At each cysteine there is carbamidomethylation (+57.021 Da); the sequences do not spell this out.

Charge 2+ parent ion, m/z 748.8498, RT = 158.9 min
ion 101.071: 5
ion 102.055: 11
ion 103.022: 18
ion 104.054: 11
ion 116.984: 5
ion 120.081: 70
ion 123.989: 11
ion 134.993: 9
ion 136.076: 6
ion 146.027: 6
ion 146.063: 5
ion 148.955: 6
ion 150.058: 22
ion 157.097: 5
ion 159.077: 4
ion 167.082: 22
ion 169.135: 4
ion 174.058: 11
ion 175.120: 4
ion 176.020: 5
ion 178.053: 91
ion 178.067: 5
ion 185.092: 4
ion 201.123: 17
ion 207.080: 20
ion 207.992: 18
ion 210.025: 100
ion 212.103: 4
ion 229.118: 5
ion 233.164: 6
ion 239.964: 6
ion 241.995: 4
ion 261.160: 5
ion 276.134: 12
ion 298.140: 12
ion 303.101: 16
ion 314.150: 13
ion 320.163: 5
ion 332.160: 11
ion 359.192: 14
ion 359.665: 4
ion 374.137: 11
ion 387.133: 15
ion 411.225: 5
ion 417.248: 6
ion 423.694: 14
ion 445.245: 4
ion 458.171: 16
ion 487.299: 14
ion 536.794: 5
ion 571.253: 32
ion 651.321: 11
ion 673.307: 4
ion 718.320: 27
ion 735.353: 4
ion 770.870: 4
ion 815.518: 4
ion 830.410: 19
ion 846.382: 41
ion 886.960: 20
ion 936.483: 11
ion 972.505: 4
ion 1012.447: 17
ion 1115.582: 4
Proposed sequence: CPEALFQPSFLGM
Confidence: 0.99
Modifications: only the fixed ones; Formula: C68H101N15O19S2; Error: +0.7 ppm; Cleavages seen: 8 of 12; Measured neutral mass: 1495.685 Da; Specificity: one end was not made by the enzyme
Explained peaks: imm. F 120.081, b7 846.382, b5 571.253, b6 718.320, y1 150.058, y2 207.080, b9-H2O 1012.447, b4 458.171, b3 387.133, PSF-H2O internal 314.150, PEA internal 298.140, PSF internal 332.160, y6 651.321, imm. E 102.055, imm. M 104.054, imm. Q 101.071, y3 320.163, PEAL internal 411.225, PSFL internal 445.245

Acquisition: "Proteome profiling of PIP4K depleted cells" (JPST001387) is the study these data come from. This sample is of Homo sapiens origin. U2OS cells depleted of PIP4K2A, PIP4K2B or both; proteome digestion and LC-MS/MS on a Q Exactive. Sample conditions: strain: U2OS; material: cells. The digestion used trypsin. Which instrument? Q Exactive.